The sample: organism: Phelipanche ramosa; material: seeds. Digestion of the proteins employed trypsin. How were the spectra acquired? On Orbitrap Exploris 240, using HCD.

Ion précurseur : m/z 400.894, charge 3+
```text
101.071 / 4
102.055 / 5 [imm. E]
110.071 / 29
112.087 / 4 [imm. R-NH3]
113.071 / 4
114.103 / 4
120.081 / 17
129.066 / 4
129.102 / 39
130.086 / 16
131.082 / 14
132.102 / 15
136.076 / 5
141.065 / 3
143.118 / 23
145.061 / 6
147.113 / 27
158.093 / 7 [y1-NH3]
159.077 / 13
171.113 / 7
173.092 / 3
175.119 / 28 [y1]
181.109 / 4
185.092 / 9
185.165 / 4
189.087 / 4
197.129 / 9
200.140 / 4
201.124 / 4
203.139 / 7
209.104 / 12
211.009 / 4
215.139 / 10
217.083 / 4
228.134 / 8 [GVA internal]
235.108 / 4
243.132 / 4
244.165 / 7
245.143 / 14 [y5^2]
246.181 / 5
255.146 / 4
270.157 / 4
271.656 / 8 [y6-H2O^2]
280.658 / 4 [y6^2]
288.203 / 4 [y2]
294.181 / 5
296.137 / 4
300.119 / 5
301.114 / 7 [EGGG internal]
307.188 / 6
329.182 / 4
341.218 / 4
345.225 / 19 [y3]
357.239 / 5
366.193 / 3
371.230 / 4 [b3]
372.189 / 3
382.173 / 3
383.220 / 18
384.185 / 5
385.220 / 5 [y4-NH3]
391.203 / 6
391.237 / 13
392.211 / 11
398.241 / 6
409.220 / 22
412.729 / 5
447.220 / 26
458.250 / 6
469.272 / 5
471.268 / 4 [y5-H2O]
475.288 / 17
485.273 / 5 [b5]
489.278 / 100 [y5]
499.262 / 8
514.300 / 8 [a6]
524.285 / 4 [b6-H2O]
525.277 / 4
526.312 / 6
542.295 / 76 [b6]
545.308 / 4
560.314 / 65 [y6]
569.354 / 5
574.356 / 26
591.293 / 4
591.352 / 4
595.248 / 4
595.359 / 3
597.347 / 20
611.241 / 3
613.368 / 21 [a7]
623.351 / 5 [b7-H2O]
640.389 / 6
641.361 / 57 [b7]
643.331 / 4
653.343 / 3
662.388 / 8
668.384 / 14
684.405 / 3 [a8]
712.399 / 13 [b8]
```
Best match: KLEGGGVASGGLR
Reliability: almost certain, 99%
Competing matches: none found
Modifications: none
Monoisotopic mass: 1199.6622 Da
Share of listed intensity explained: 43%
Backbone bonds with an ion: 8 of 12
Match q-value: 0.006
Precursor neutral mass: 1199.660 Da
Probable second peptide in the scan: HASIPFK [z=2] - y1 147.113, b2 209.104, y2 294.181, b3 296.137, y3 391.237, b4 409.220, y5 591.352, b6 653.343, y6 662.388